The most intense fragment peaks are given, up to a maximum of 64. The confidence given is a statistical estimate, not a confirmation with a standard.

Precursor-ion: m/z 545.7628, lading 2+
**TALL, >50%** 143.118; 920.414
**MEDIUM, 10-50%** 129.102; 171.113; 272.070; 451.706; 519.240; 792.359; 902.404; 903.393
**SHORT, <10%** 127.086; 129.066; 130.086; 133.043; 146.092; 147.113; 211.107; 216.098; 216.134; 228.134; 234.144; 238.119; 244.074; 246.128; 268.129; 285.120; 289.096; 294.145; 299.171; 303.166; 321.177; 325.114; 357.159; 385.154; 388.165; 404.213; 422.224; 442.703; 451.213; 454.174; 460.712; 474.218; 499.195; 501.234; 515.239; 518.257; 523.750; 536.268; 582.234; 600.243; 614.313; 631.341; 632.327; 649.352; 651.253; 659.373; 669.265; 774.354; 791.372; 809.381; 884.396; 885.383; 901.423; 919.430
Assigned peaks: nothing assigned
Likeliest peptide: unidentified

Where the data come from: Cleavage enzyme: trypsin. The instrument in this experiment was Orbitrap Exploris 480; ions were fragmented by HCD.